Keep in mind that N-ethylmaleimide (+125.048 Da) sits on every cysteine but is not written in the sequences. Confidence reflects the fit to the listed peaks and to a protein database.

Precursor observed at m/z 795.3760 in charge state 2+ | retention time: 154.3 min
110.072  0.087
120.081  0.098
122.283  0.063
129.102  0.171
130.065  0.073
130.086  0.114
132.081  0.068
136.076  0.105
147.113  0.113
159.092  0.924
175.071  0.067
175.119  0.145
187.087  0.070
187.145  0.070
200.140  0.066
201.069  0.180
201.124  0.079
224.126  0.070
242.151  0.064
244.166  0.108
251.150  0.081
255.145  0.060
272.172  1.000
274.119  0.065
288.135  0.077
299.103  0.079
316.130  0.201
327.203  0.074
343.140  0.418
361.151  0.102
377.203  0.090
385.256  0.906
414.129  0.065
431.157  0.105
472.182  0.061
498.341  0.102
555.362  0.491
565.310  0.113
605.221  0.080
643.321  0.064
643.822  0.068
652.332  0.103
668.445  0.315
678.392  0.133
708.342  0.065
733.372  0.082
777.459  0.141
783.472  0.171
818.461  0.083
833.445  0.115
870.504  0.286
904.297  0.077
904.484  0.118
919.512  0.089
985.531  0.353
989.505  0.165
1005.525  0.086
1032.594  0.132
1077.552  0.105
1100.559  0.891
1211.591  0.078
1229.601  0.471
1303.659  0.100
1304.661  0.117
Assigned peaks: 175.119 y1; 272.172 y2; 385.256 y3; 498.341 y4; 555.362 y5; 668.445 y6; 783.472 y7; 870.504 y8; 985.531 y9; 1100.559 y10; 1229.601 y11; 708.342 y12++; 175.071 b2; 361.151 b3; 605.221 b5; 255.145 y2-NH3; 1211.591 y11-H2O; 343.140 b3-H2O; 472.182 b4-H2O; 904.297 b8-H2O; 274.119 internal SW; 288.135 internal WE-CO; 316.130 internal WE; 431.157 internal WED; 159.092 immonium W
Proposed peptide: SSWEDDSDIGIIPR [confident]
Calculated mass: 1588.7369 Da; Precursor mass error: +0.3 ppm; Explained intensity: 66%; Cleavages seen: 12 of 13; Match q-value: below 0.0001; Species: Drosophila melanogaster

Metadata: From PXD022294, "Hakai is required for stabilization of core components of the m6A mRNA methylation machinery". Biological source: Drosophila melanogaster. Peptides were generated by digestion with trypsin. Setup: Q Exactive Plus, HCD.